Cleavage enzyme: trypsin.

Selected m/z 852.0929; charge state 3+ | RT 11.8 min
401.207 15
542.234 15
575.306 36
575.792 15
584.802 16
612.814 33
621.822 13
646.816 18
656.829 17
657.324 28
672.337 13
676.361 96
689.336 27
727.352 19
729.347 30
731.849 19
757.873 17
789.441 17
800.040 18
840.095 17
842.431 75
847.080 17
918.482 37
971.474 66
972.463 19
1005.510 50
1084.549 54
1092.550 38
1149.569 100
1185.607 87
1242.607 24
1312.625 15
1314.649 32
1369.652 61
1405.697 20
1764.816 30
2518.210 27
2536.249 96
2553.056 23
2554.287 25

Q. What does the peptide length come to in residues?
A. Residues: 24.

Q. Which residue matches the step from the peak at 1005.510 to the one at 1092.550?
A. Gap of 87.040 observed, consistent with residue mass 87.032 for serine (S).

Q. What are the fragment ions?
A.
y5 575.306
y6 676.361
y7 789.441
y8 918.482
y9 1005.510
y10 1092.550
y11 1149.569
y12 1312.625
y12^2 656.829
y13 1369.652
b6 672.337
b7 729.347
b8 842.431
b9 971.474
b10 1084.549
b11 1185.607
b12 1242.607
b12^2 621.822
b13 1405.697
b14^2 731.849
y14-17^2 727.352
b11-17^2 584.802
b12-18^2 612.814

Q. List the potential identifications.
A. VREEGTGLELTGYGSSEITNNLSK (confident, 99%)

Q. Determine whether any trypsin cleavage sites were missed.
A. The count is 1, after R2.

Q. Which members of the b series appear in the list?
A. b6, b7, b8, b9, b10, b11, b12, b13 and b14.